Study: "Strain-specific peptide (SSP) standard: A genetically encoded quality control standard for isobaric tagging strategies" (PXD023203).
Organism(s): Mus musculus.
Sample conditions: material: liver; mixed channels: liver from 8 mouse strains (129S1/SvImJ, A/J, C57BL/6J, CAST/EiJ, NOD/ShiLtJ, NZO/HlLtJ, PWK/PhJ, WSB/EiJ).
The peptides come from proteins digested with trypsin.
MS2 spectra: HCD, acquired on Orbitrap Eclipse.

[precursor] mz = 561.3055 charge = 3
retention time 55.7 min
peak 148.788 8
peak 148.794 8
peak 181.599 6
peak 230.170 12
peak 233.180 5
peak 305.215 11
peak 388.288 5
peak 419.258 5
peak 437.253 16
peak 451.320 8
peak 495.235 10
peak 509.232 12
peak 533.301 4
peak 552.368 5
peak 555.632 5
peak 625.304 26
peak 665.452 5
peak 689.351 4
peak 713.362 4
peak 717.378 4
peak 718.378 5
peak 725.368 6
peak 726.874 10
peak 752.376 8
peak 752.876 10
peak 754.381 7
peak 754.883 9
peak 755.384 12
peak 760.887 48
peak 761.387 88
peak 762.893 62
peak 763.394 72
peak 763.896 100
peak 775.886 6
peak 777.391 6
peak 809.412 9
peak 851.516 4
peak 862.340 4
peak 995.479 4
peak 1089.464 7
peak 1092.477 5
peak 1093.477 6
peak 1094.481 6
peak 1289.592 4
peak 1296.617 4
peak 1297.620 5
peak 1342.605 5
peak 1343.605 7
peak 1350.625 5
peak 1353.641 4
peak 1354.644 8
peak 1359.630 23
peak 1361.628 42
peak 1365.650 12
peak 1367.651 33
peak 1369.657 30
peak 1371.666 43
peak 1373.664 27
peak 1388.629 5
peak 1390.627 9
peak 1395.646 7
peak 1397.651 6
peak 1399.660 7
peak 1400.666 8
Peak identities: y1 +K[TMTpro] (451.320) | y2 +T (552.368) | y3 +I (665.452) | y5++ +GE[Cation:Na] (437.253) | b1 +[TMTpro]-N (419.258) | b2 +N (533.301) | b4 +FE (809.412) | p-NH3+++ (555.632) | tag ion (305.215)
Sequence: [TMTpro]-NNFEGEITK[TMTpro] with a sodium ion in place of a proton (+21.982 Da) (unlocalised) 0.40 / another sequence or form 0.60
Precursor neutral mass: 1680.895 Da